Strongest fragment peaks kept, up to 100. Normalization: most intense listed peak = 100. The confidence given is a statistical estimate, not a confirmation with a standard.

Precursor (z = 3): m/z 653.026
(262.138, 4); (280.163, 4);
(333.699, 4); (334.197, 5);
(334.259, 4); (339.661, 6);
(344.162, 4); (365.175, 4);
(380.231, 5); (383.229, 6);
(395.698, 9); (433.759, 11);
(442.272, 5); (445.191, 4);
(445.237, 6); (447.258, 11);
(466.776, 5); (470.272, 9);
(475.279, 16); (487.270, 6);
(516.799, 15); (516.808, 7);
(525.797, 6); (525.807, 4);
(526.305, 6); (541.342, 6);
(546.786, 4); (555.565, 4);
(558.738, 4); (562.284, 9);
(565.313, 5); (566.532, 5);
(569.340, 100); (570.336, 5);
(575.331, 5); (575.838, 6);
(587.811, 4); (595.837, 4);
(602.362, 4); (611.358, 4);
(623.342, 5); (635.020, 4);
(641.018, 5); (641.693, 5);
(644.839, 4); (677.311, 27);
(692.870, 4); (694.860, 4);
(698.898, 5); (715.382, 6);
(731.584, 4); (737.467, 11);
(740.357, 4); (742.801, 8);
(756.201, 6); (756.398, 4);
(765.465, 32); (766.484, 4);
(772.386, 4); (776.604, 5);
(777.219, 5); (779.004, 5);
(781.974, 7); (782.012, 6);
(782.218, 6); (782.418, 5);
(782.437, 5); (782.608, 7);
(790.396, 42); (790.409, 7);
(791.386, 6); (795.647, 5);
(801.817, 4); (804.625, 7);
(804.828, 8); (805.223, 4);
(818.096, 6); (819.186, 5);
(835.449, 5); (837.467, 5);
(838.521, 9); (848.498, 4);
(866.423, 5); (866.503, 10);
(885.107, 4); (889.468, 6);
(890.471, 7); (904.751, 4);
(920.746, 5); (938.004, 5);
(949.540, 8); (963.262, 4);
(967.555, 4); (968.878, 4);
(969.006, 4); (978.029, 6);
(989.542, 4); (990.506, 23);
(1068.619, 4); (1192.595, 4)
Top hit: RAEIVPVTTTVLDDKGDK
Assignment confidence: 99%
Monoisotopic mass: 1956.0528 Da | Intensity explained: 52% | Cleavages seen: 12 of 17 | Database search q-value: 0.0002 | Protein: 3-ketoacyl-CoA thiolase A, peroxisomal (Acaa1a, Q921H8) | Residues whose order the peaks leave open: R1-I4, K15-G16, D17-K18
Peak labels:
262.138  y2
333.699  b6^2
383.229  b7^2
395.698  y7^2
433.759  b8^2
445.237  y8^2
447.258  y4
470.272  b4
475.279  b9-H2O^2
525.797  b10-H2O^2
541.342  a5
562.284  y5
569.340  b5
575.331  b11-H2O^2
575.838  b11-NH3^2
587.811  y11-H2O^2
677.311  y6
694.860  y13^2
737.467  a7
765.465  b7
772.386  y7-H2O
790.396  y7
848.498  b8-H2O
866.503  b8
889.468  y8
949.540  b9-H2O
967.555  b9
990.506  y9
1068.619  b10
1192.595  y11

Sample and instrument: Source species: Mus musculus. Sample conditions: material: kidney; extract: endogenous peptide extract. The peptides under study were measured in the absence of a protease digestion step. For these measurements the instrument was timsTOF HT.